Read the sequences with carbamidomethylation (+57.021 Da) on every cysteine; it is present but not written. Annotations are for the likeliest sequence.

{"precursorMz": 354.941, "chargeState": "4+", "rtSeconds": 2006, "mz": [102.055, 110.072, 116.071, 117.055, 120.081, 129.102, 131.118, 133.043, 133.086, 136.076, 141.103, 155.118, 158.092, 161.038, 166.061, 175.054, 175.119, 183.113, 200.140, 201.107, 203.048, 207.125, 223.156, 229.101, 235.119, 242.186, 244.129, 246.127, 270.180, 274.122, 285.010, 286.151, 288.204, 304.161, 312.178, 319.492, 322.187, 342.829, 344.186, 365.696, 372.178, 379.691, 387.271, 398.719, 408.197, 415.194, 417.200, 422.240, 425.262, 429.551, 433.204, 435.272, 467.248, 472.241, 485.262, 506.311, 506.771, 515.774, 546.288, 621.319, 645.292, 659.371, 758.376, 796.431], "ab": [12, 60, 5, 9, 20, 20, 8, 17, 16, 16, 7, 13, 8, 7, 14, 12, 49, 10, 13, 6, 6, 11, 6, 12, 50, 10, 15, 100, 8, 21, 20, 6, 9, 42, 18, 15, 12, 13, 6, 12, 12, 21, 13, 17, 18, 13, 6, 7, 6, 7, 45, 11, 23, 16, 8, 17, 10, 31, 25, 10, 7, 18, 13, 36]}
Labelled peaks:
| m/z | ion |
|---|---|
| 102.055 | imm(E) |
| 110.072 | imm(H) |
| 133.043 | imm(C(cam)) |
| 158.092 | y1-NH3 |
| 175.119 | y1 |
| 207.125 | internal PH-CO |
| 235.119 | internal PH |
| 246.127 | a2 |
| 274.122 | b2 |
| 286.151 | y2-H2O |
| 304.161 | y2 |
| 344.186 | y8+++ |
| 372.178 | internal PHH |
| 379.691 | b6++ |
| 398.719 | y6++ |
| 415.194 | y3-H2O |
| 433.204 | y3 |
| 467.248 | y7++ |
| 485.262 | internal LPHH |
| 506.771 | y8-H2O++ |
| 515.774 | y8++ |
| 546.288 | y4 |
| 621.319 | b5 |
| 659.371 | y5 |
| 758.376 | b6 |
| 796.431 | y6 |
Candidates, best first: {"LCLPHHILEER": 0.99}
Modified residues: only the fixed ones | Elemental formula: C62H101N19O17S | Calculated mass: 1415.7344 Da | Intensity explained: 60% | Precursor neutral mass: 1415.735 Da

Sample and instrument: Sample: Homo sapiens. Recorded for this sample: strain: HEK293T; medium: DMEM with 10% fetal calf serum and 2 mM glutamine; method: Q Exactive, HCD, label-free. Cleavage enzyme: trypsin. Peptide fragmentation: HCD.